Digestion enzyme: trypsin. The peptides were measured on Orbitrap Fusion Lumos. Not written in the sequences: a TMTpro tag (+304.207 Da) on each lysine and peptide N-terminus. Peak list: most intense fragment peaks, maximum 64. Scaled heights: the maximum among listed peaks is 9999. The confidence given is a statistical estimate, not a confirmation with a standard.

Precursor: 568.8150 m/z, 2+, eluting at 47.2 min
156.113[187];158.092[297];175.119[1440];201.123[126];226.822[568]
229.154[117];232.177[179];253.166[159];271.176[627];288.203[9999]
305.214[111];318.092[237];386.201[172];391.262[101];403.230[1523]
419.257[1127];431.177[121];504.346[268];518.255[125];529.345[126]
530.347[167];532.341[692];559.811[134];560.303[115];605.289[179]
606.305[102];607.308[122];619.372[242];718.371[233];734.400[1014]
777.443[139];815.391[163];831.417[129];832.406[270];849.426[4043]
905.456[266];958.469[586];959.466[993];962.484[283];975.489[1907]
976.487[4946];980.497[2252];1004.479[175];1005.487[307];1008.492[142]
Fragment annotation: 175.119 (y1), 288.203 (y2), 403.230 (y3), 518.255 (y4), 605.289 (y5), 718.371 (y6), 419.257 (b1), 532.341 (b2), 619.372 (b3), 734.400 (b4), 849.426 (b5), 158.092 (y1-NH3), 271.176 (y2-NH3), 386.201 (y3-NH3), 831.417 (b5-H2O), 832.406 (b5-NH3), 391.262 (a1), 504.346 (a2), 559.811 (prec-H2O²⁺), 560.303 (prec-NH3²⁺), 201.123 (int IS), 318.092 (int SDD), 431.177 (int ISDD), 305.214 (tag ion)
Putative IDs:
1) NISDDLR	99%
Formula: C41[13C]7H82N12[15N]2O17
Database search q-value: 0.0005
Observed mass: 1135.615 Da
Residues the ladder does not order: none